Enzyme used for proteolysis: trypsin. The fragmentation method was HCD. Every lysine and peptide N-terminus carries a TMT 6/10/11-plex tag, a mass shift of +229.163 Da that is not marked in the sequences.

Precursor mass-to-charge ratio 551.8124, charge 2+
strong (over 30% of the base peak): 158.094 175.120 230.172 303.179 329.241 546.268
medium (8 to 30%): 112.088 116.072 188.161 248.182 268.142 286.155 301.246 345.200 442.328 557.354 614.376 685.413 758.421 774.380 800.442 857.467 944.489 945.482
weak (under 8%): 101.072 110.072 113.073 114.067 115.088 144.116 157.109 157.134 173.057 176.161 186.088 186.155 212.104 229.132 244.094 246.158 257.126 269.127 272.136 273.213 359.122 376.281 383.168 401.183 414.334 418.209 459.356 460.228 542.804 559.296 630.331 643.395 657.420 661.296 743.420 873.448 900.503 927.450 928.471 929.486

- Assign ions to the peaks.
  175.120 [y1 +R] | 246.158 [y2 +A] | 303.179 [y3 +G] | 418.209 [y4 +D] | 546.268 [y6 +GA] | 661.296 [y7 +D] | 774.380 [y8 +I] | 329.241 [b1 +V] | 442.328 [b2 +I] | 557.354 [b3 +D] | 614.376 [b4 +G] | 685.413 [b5 +A] | 800.442 [b6 +D] | 857.467 [b7 +G] | 157.109 [y1-H2O] | 158.094 [y1-NH3] | 229.132 [y2-NH3] | 286.155 [y3-NH3] | 401.183 [y4-NH3] | 301.246 [a1] | 414.334 [a2] | 657.420 [a5] | 542.804 [precursor-H2O^2] | 173.057 [DG internal] | 244.094 [DGA internal] | 359.122 [DGAD internal] | 112.088 [imm R-NH3] | 230.172 [intact tag]

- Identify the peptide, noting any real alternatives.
  VIDGADGAR, almost certain